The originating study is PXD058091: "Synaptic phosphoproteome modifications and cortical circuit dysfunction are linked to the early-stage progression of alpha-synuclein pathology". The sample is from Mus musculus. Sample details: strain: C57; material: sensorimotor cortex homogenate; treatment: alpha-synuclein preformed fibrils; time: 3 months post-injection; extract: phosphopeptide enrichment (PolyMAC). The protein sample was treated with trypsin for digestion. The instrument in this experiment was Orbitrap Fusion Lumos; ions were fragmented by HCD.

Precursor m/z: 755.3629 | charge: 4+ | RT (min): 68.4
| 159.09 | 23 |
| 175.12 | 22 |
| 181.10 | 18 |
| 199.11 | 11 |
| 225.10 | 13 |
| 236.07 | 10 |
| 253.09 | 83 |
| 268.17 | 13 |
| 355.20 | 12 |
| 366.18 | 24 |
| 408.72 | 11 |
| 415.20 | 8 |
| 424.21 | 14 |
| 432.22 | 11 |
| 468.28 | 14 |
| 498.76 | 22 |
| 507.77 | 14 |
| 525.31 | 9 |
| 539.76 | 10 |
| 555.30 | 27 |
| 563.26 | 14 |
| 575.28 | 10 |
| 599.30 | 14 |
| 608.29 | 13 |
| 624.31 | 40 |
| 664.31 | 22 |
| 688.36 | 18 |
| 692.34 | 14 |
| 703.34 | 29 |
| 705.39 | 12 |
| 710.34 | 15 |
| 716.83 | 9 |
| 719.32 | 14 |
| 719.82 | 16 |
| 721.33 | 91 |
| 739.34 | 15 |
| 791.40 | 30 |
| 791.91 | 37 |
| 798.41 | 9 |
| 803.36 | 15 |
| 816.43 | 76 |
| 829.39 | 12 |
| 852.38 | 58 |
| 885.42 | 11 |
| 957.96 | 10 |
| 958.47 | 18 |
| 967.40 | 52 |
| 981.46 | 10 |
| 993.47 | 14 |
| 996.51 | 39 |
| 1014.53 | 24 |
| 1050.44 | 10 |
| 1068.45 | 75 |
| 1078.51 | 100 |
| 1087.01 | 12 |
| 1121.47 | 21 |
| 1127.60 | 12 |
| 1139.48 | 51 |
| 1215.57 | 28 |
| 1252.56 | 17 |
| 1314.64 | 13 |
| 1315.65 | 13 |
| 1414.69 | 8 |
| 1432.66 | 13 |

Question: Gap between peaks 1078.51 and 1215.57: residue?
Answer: The two peaks differ by 137.06; this matches histidine (H), residue mass 137.06.

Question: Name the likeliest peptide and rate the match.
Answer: DHLTAATHWASMDPAVVHPELN[+0.9840]GAAYSR
ID confidence: 0.99

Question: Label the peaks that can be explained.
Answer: 175.12 y1; 624.31 y6; 739.34 y7; 981.46 y9; 1078.51 y10; 539.76 y10^2; 1215.57 y11; 608.29 y11^2; 1314.64 y12; 791.40 y15^2; 957.96 y18^2; 993.47 y19^2; 253.09 b2; 366.18 b3; 424.21 b8^2; 719.32 b13^2; 803.36 b15^2; 721.33 y7-H2O; 692.34 b7-H2O; 829.39 b8-H2O; 415.20 b8-H2O^2; 225.10 a2; 268.17 internal PAV; 159.09 immonium W; 719.82 b13^2+i; 791.91 y15^2+i; 1315.65 y12+i

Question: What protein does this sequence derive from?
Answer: C-terminal-binding protein 1 (Ctbp1, O88712), residues 354 to 381.

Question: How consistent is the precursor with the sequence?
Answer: The m/z calculates to 755.3595, so the error is +4.5 ppm.

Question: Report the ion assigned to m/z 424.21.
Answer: m/z 424.21 is due to b8^2, that is, the first 8 residues (DHLTAATH), charge 2+.

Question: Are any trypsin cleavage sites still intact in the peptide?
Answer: Zero.